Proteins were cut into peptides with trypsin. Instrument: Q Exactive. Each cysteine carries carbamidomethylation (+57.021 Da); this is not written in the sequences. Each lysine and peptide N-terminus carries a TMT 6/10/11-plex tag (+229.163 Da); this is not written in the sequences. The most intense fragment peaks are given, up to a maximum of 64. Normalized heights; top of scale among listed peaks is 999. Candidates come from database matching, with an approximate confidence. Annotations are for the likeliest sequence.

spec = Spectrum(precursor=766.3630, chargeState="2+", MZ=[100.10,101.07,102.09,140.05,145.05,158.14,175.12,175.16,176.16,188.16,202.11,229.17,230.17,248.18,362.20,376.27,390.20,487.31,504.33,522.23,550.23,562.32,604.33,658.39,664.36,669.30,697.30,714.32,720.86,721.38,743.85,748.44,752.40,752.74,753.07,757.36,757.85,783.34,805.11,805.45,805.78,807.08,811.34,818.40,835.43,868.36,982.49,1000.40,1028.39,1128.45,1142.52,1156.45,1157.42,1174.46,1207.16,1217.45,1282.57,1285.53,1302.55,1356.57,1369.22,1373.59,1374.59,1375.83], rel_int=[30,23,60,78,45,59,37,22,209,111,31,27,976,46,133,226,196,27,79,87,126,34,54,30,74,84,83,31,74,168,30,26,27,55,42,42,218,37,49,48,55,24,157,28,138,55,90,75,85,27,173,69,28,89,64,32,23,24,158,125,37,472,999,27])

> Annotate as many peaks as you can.
376.27 -> y1 | 504.33 -> y2 | 664.36 -> y3 | 721.38 -> y4 | 835.43 -> y5 | 982.49 -> y6 | 1142.52 -> y7 | 390.20 -> b1 | 550.23 -> b2 | 697.30 -> b3 | 811.34 -> b4 | 868.36 -> b5 | 1028.39 -> b6 | 1156.45 -> b7 | 487.31 -> y2-NH3 | 818.40 -> y5-NH3 | 362.20 -> a1 | 522.23 -> a2 | 669.30 -> a3 | 783.34 -> a4 | 1000.40 -> a6 | 1128.45 -> a7 | 757.36 -> precursor-H2O²⁺ | 757.85 -> precursor-NH3²⁺ | 101.07 -> immonium Q | 230.17 -> tag ion

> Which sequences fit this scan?
CCFNGCQK (confidence 0.99)